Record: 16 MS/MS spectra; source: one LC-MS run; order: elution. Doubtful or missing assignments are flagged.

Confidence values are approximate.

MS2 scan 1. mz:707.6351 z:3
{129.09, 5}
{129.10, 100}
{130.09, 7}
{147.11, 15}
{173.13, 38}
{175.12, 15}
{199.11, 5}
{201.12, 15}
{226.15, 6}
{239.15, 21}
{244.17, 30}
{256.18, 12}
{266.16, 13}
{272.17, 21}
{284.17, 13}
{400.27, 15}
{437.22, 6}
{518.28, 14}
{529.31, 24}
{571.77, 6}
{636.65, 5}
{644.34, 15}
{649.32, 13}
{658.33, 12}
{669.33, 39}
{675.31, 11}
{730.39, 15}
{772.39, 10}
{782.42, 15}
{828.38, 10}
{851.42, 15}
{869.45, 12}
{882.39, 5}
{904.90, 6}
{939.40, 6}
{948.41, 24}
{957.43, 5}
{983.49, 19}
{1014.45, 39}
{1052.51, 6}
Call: VRPNSDLSNS[+79.9663]TGQS[+79.9663]PHHK - probable, 85% / VRPNSDLSNST[+79.9663]GQS[+79.9663]PHHK - outside chance, 10%
Peaks accounted for (first sequence): 129.10 = y1-H2O; 130.09 = y1-NH3; 147.11 = y1; 239.15 = b2-NH3; 256.18 = b2; 266.16 = y2-H2O; 284.17 = y2; 437.22 = y8-H3PO4(2+); 518.28 = y4; 669.33 = b6; 772.39 = y7-H3PO4; 782.42 = b7; 869.45 = b8; 983.49 = b9; 1052.51 = b10-H3PO4

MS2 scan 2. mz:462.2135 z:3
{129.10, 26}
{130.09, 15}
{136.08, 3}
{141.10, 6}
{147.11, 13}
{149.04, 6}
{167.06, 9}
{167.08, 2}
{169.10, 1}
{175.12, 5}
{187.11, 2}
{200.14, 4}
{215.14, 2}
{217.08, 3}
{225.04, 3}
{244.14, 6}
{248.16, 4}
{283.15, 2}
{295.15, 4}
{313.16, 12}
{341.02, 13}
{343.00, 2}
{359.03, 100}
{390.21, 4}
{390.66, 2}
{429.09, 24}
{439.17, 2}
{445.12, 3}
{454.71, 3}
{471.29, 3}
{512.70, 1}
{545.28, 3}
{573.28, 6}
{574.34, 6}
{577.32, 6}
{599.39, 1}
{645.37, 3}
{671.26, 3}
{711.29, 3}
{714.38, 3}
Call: RSS[+79.9663]PYHSELTK - probable, 95%
Peaks accounted for: 129.10 = y1-H2O; 130.09 = y1-NH3; 136.08 = Imm-Y; 147.11 = y1; 244.14 = b2; 248.16 = y2; 313.16 = b3-H3PO4; 439.17 = b7-H2O(2+); 512.70 = b8(2+); 573.28 = b5-H3PO4; 577.32 = y5; 671.26 = b5; 714.38 = y6

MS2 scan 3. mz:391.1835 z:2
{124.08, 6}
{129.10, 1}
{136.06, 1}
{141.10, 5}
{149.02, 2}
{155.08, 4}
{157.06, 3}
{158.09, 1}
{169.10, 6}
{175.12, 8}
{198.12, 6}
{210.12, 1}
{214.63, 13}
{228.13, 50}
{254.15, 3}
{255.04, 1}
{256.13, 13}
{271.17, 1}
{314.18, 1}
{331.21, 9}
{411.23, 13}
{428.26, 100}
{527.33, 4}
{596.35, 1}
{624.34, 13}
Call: SS[+79.9663]VPGVR - uncertain, 60% / S[+79.9663]SVPGVR - outside chance, 35%
Peaks accounted for (first sequence): 155.08 = int PG; 157.06 = b2-H3PO4; 158.09 = y1-NH3; 175.12 = y1; 214.63 = y4(2+); 254.15 = int VPG; 255.04 = b2; 256.13 = b3-H3PO4; 314.18 = y3-NH3; 331.21 = y3; 411.23 = y4-NH3; 428.26 = y4; 527.33 = y5; 596.35 = y6-H3PO4

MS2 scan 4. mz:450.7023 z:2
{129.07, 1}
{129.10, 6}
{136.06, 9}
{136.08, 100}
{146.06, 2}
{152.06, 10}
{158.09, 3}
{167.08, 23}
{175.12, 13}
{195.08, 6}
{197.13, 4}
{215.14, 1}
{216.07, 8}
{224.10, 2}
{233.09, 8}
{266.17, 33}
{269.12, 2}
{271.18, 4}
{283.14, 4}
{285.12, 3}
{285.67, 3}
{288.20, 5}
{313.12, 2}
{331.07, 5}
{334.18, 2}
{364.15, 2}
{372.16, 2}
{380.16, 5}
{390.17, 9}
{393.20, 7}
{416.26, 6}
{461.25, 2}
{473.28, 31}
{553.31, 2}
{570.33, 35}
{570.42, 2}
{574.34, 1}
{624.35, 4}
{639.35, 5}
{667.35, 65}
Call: YS[+79.9663]PGQLR - secure, 99%
Peaks accounted for: 136.08 = Imm-Y; 158.09 = y1-NH3; 175.12 = y1; 233.09 = b2-H3PO4; 271.18 = y2-NH3; 283.14 = int PGQ; 285.67 = y5(2+); 288.20 = y2; 331.07 = b2; 416.26 = y3; 473.28 = y4; 553.31 = y5-NH3; 570.33 = y5; 639.35 = y6-H3PO4

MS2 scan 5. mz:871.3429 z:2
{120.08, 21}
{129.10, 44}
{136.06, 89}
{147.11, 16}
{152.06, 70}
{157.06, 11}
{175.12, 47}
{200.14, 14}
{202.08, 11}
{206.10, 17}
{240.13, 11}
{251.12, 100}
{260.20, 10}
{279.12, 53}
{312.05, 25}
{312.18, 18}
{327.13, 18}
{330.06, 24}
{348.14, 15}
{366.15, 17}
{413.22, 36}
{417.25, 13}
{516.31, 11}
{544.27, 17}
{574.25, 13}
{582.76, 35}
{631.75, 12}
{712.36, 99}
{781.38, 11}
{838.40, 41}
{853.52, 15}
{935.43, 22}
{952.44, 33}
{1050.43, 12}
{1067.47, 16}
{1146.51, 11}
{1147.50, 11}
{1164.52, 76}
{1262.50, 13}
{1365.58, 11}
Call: MFSNPDNGS[+79.9663]PAMTHR - secure, 99%
Peaks accounted for: 120.08 = Imm-F; 175.12 = y1; 202.08 = int SN; 251.12 = a2; 279.12 = b2; 312.18 = y2; 327.13 = int NPD; 348.14 = b3-H2O; 366.15 = b3; 413.22 = y3; 544.27 = y4; 582.76 = y11-H3PO4(2+); 631.75 = y11(2+); 712.36 = y6; 781.38 = y7-H3PO4; 838.40 = y8-H3PO4; 952.44 = y9-H3PO4; 1050.43 = y9; 1067.47 = y10-H3PO4; 1164.52 = y11-H3PO4; 1262.50 = y11; 1365.58 = y13-H3PO4

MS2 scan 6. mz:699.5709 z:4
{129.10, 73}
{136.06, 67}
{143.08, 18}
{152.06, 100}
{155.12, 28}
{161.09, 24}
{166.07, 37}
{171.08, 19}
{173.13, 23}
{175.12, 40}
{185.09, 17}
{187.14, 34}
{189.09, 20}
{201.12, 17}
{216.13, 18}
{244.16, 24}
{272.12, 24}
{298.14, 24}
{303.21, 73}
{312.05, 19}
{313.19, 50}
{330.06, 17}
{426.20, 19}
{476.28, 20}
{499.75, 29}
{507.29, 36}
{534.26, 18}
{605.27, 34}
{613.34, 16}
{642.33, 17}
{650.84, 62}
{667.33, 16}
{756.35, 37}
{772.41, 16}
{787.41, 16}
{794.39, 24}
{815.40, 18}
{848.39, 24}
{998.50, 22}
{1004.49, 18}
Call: TSTATIDPSKPSPESMS[+79.9663]PNSSHTLSR - probable, 85% / TSTATIDPSKPSPES[+79.9663]MSPNSSHTLSR - outside chance, 5%
Peaks accounted for (first sequence): 161.09 = a2; 171.08 = b2-H2O; 175.12 = y1; 189.09 = b2; 272.12 = b3-H2O; 313.19 = int PSK; 476.28 = y4; 499.75 = y9(2+); 534.26 = y10-H3PO4(2+); 613.34 = y5; 642.33 = b13(2+); 756.35 = y14-H3PO4(2+); 787.41 = y7; 848.39 = y16-H3PO4(2+); 998.50 = y9; 1004.49 = y19-H3PO4(2+)

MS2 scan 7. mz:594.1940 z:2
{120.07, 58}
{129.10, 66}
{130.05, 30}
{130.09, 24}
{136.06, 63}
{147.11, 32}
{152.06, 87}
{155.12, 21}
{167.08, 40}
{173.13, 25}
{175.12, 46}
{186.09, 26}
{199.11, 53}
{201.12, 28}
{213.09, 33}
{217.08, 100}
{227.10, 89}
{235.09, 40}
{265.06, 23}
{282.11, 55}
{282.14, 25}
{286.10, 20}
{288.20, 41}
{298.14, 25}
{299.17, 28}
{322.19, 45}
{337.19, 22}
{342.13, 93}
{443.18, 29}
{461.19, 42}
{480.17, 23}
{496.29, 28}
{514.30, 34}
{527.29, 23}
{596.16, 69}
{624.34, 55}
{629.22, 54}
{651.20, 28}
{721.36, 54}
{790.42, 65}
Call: TDS[+79.9663]PDMPEDT - probable, 85% / T[+79.9663]DSPDMPEDT - outside chance, 15%
Peaks accounted for (first sequence): 120.07 = y1; 217.08 = b2; 235.09 = y2; 286.10 = b3-H3PO4; 342.13 = int PED; 443.18 = y4-H2O; 461.19 = y4; 596.16 = b5; 629.22 = b6-H3PO4

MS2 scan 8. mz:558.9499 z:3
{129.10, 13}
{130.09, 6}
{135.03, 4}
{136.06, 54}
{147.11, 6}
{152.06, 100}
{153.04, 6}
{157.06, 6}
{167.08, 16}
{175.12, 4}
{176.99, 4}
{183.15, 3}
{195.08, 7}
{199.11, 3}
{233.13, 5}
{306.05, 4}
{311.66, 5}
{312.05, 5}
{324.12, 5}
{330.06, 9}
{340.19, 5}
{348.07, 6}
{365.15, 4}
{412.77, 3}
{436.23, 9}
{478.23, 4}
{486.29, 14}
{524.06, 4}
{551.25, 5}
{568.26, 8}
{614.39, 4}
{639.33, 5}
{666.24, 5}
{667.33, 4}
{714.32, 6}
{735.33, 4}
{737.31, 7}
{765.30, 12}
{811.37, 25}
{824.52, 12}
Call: SS[+79.9663]PEIQEPIKPLEK - favoured, 65% / S[+79.9663]SPEIQEPIKPLEK - outside chance, 25%
Peaks accounted for (first sequence): 129.10 = y1-H2O; 130.09 = y1-NH3; 147.11 = y1; 157.06 = b2-H3PO4; 412.77 = y7(2+); 486.29 = y4; 614.39 = y5; 824.52 = y7

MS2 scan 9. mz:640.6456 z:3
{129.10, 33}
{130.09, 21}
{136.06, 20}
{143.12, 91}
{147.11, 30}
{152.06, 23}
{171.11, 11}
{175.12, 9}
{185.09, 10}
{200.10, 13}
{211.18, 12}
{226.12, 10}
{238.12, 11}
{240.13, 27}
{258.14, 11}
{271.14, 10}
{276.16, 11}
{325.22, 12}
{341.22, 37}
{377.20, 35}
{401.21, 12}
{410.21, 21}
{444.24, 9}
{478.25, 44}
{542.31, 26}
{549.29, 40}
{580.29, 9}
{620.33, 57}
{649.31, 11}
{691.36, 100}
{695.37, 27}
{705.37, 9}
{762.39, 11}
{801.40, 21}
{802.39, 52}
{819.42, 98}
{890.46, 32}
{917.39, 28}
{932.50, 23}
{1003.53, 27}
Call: GIS[+79.9663]LSHQNLAQAAATTEK - favoured, 80% / GISLS[+79.9663]HQNLAQAAATTEK - outside chance, 15%
Peaks accounted for (first sequence): 129.10 = y1-H2O; 130.09 = y1-NH3; 143.12 = a2; 147.11 = y1; 171.11 = b2; 200.10 = int AQ; 240.13 = b3-H3PO4; 258.14 = y2-H2O; 271.14 = int AQA; 276.16 = y2; 377.20 = y3; 401.21 = y8-H2O(2+); 410.21 = y8(2+); 478.25 = y4; 549.29 = y5; 620.33 = y6; 691.36 = y7; 705.37 = b7-H3PO4; 801.40 = y8-H2O; 802.39 = y8-NH3; 819.42 = y8; 890.46 = y9; 917.39 = b8; 932.50 = b9-H3PO4; 1003.53 = y10

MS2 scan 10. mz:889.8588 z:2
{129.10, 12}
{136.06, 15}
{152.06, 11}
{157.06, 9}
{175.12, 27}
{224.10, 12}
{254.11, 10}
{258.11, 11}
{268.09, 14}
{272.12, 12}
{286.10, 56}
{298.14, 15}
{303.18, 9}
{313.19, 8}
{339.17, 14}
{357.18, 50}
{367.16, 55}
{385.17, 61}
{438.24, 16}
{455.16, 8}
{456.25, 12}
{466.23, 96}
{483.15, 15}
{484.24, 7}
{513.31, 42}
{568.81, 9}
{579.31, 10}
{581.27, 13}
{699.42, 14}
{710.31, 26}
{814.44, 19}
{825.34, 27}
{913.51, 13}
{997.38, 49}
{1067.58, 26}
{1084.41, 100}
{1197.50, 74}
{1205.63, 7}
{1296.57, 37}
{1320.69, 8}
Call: SS[+79.9663]EVVLSGDDEDYQR - favoured, 75% / S[+79.9663]SEVVLSGDDEDYQR - outside chance, 25%
Peaks accounted for (first sequence): 157.06 = b2-H3PO4; 175.12 = y1; 286.10 = b3-H3PO4; 303.18 = y2; 385.17 = b4-H3PO4; 455.16 = a4; 483.15 = b4; 484.24 = b5-H3PO4; 581.27 = y4; 710.31 = y5; 825.34 = y6; 997.38 = y8; 1084.41 = y9; 1197.50 = y10; 1296.57 = y11

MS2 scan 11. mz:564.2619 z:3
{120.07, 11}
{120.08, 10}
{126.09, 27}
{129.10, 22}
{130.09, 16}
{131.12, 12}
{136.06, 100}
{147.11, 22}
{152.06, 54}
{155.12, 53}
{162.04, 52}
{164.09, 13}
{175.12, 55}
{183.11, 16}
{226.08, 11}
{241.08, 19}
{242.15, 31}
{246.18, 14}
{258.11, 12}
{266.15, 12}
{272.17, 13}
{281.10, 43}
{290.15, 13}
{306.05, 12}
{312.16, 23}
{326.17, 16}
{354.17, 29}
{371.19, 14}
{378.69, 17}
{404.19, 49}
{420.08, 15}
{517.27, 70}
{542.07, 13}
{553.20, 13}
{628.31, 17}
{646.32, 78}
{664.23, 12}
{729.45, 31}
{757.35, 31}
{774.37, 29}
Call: S[+79.9663]LEGENHDPLSSVVK - probable, 90%
Peaks accounted for: 129.10 = y1-H2O; 130.09 = y1-NH3; 147.11 = y1; 183.11 = b2-H3PO4; 246.18 = y2; 312.16 = b3-H3PO4; 729.45 = y7

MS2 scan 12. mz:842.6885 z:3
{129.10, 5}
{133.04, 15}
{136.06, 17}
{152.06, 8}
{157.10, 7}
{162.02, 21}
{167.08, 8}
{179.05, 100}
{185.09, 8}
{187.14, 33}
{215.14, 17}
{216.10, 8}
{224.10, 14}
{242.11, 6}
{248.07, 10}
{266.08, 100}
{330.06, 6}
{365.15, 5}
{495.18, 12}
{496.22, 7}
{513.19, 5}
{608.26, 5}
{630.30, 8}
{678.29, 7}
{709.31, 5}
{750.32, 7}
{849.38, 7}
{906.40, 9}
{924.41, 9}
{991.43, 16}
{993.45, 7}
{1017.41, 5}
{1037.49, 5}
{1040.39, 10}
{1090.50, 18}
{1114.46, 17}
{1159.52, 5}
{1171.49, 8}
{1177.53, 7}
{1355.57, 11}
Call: TLS[+79.9663]QSSESGTLPSGPPGHTMEVSC[+57.0215] - outside chance, 25% / TLSQS[+79.9663]SESGTLPSGPPGHTMEVSC[+57.0215] - outside chance, 20% / TLSQSS[+79.9663]ESGTLPSGPPGHTMEVSC[+57.0215] - outside chance, 20% / TLSQSSES[+79.9663]GTLPSGPPGHTMEVSC[+57.0215] - outside chance, 15%
Peaks accounted for (first sequence): 133.04 = Imm-C(cam); 157.10 = int PS-CO; 167.08 = int PS-H2O; 179.05 = y1; 185.09 = int PS; 187.14 = a2; 215.14 = b2; 216.10 = int QS; 224.10 = int PSG-H2O; 242.11 = int PSG; 248.07 = y2-H2O; 266.08 = y2; 365.15 = y3; 678.29 = y13(2+); 1017.41 = y9; 1040.39 = b10-H2O; 1114.46 = y10; 1171.49 = b11; 1355.57 = b13

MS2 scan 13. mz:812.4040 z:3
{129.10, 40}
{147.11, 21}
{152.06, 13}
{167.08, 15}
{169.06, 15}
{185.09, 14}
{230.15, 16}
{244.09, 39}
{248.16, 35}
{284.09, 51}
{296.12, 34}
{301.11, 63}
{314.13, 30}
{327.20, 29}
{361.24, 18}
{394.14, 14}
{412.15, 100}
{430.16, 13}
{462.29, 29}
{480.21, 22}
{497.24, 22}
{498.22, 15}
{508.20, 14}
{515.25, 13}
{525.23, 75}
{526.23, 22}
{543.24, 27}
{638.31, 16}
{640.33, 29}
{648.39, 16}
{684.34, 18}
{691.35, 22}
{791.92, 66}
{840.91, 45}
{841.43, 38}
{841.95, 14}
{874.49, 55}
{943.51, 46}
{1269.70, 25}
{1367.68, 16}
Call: EGDQLIVPSEPTKS[+79.9663]PESVTLTK - secure, 98%
Peaks accounted for: 129.10 = y1-H2O; 147.11 = y1; 167.08 = int PS-H2O; 169.06 = b2-H2O; 185.09 = int PS; 230.15 = y2-H2O; 244.09 = int DQ; 248.16 = y2; 284.09 = b3-H2O; 296.12 = int PSE-H2O; 301.11 = int GDQ; 314.13 = int PSE; 327.20 = int PTK; 361.24 = y3; 412.15 = b4-H2O; 430.16 = b4; 462.29 = y4; 515.25 = a5; 525.23 = b5-H2O; 543.24 = b5; 638.31 = b6-H2O; 640.33 = int PSEPTK; 648.39 = y6; 684.34 = y12(2+); 791.92 = y15-H3PO4(2+); 840.91 = y15(2+); 874.49 = y8; 943.51 = y9-H3PO4; 1269.70 = y12-H3PO4; 1367.68 = y12

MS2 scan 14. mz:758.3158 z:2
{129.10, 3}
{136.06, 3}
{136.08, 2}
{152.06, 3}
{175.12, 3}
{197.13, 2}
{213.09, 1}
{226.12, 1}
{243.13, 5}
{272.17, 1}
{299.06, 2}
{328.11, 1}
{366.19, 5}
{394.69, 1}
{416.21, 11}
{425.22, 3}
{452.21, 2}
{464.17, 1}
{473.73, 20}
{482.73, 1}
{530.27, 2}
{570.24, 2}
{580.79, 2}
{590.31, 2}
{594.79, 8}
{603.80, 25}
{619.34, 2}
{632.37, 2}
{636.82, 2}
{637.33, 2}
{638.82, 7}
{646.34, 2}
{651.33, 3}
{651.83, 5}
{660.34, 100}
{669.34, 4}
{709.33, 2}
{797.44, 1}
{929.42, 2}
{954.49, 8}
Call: AS[+79.9663]S[+79.9663]RPRPDDLEI - uncertain, 60%
Peaks accounted for: 243.13 = y2-H2O; 464.17 = b4-H3PO4; 590.31 = y10-H3PO4(2+); 709.33 = p-H3PO4(2+); 954.49 = y8

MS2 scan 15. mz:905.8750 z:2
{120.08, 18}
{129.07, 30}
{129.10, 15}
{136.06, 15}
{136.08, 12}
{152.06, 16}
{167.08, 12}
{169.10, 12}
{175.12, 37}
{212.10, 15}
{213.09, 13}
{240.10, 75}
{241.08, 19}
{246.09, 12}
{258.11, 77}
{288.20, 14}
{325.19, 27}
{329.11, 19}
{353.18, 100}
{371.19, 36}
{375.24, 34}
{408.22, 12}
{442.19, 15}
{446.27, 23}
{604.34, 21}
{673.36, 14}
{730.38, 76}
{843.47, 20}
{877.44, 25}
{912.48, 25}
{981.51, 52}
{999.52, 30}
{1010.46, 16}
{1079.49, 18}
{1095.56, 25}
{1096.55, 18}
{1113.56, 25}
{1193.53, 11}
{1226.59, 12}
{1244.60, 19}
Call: EQLMNSS[+79.9663]LGS[+79.9663]GTASLR - probable, 85% / EQLMNS[+79.9663]SLGS[+79.9663]GTASLR - outside chance, 10%
Peaks accounted for (first sequence): 175.12 = y1; 240.10 = b2-H2O; 241.08 = b2-NH3; 246.09 = int MN; 258.11 = b2; 288.20 = y2; 353.18 = b3-H2O; 371.19 = b3; 375.24 = y3; 446.27 = y4; 604.34 = y6; 673.36 = y7-H3PO4; 730.38 = y8-H3PO4; 843.47 = y9-H3PO4; 1010.46 = y10-H3PO4

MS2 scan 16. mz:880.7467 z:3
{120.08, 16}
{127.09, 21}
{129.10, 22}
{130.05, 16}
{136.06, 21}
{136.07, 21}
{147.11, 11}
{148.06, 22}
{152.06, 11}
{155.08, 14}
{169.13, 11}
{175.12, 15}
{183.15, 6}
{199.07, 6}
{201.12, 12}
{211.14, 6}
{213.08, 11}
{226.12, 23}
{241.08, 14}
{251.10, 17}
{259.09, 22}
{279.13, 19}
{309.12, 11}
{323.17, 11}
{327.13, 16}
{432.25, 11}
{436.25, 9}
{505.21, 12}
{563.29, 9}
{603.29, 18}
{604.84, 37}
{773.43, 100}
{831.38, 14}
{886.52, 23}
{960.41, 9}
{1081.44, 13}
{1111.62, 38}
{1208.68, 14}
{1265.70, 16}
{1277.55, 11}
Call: ESQMTPSHGGS[+79.9663]PVGPPQLPIMGSLR - outside chance, 35% / ESQMT[+79.9663]PSHGGSPVGPPQLPIMGSLR - outside chance, 30% / ESQMTPS[+79.9663]HGGSPVGPPQLPIMGSLR - outside chance, 10% / ES[+79.9663]QMTPSHGGSPVGPPQLPIMGSLR - outside chance, 10%
Peaks accounted for (first sequence): 127.09 = int GP-CO; 155.08 = int GP; 175.12 = y1; 183.15 = int LP-CO; 199.07 = b2-H2O; 201.12 = int SL; 211.14 = int LP; 226.12 = int PQ; 323.17 = int PPQ; 327.13 = b3-H2O; 432.25 = y4; 436.25 = int PPQL; 563.29 = y5; 604.84 = y11(2+); 773.43 = y7; 886.52 = y8; 1081.44 = b11-H3PO4; 1111.62 = y10; 1208.68 = y11; 1265.70 = y12; 1277.55 = b13-H3PO4

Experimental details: Taxon: Mus musculus. The study tests whether the Src inhibitor peptide TAT-Cx43266-283 acts against lung cancer brain metastasis, using cancer stem cells from the murine LLC lung cancer line in vitro and as intracranial implants in immunocompetent mice. Phosphoproteomics of cells or brain tumour tissue was used to find signalling pathways changed by the peptide. Experimental condition: extract: phosphopeptides (titanium dioxide enrichment). Proteolysis: trypsin. Mass spectrometer: Q Exactive.